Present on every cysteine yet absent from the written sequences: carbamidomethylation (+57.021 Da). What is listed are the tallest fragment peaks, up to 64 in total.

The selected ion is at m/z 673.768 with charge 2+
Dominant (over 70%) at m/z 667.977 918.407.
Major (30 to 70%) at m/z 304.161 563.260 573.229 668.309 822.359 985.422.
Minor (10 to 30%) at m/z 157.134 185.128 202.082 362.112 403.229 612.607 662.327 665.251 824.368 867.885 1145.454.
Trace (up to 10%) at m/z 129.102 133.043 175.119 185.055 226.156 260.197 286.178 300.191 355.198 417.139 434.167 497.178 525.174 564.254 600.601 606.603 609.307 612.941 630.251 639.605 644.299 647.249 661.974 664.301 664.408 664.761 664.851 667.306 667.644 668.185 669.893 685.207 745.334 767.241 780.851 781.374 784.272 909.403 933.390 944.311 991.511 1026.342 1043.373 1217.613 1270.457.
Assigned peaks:
y1 175.119
y2 304.161
y3 403.229
y4 563.260
y5 662.327
y6 822.359
y7 985.422
y8 1145.454
y8^2 573.229
y9^2 630.251
b2 202.082
b3 362.112
b4 525.174
b5 685.207
b6 784.272
b7 944.311
b8 1043.373
b2-NH3 185.055
b5-NH3 668.185
b6-NH3 767.241
b8-NH3 1026.342
a4 497.178
p-H2O^2 664.761
p-NH3^2 665.251
imm(C(cam)) 133.043
Interpretation: SNCYCVCVER
Est. probability: 99%
Elemental formula: C52H83N17O19S3; Explained intensity: 50%; Bond coverage: 9 of 9; Stretches of unproven order: none

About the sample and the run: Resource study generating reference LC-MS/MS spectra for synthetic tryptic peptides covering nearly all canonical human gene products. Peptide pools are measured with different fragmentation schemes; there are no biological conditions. The sample: run type: standard. Fragmentation: HCD. Origin: chemical peptide synthesis.